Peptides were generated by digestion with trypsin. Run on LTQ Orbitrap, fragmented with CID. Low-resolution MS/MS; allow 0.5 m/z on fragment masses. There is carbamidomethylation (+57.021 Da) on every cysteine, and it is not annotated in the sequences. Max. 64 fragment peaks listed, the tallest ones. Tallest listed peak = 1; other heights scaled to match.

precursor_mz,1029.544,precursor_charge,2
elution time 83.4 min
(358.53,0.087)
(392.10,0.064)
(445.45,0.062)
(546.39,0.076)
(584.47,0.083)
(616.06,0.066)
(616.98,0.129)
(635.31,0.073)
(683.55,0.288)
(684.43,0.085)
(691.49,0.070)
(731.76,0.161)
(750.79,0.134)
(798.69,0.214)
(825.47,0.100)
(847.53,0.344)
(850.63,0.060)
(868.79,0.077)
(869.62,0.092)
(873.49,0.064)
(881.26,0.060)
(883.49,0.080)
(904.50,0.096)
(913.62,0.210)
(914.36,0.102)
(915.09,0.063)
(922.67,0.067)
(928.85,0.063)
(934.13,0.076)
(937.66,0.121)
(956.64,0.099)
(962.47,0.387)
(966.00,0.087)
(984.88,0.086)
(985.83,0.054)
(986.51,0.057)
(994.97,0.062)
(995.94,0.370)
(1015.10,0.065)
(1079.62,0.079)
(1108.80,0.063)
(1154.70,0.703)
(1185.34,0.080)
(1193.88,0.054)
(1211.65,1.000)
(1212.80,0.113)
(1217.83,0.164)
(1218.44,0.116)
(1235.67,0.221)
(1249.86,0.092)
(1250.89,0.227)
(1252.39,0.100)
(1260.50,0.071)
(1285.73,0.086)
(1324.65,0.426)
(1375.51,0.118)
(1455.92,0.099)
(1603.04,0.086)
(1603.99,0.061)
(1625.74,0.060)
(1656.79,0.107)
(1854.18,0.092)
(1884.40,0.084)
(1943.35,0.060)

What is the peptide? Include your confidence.
LGVDAFMIGPTSADPALQVR
Match probability: 99%

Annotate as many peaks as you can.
[(683.55, "y(6)"), (798.69, "y(7) +D"), (869.62, "y(8) +A"), (956.64, "y(9) +S"), (1154.70, "y(11) +PT"), (1211.65, "y(12) +G"), (1324.65, "y(13) +I"), (1455.92, "y(14) +M"), (1603.04, "y(15) +F"), (847.53, "b(8)"), (904.50, "b(9) +G"), (1260.50, "b(13)"), (1375.51, "b(14) +D"), (1656.79, "b(17) +PAL"), (1193.88, "y(12)-H2O"), (684.43, "y(6) iso1"), (1212.80, "y(12) iso1"), (1603.99, "y(15) iso1")]

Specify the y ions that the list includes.
y6, y7, y8, y9, y11, y12, y13, y14 and y15.

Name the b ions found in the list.
b8, b9, b13, b14 and b17.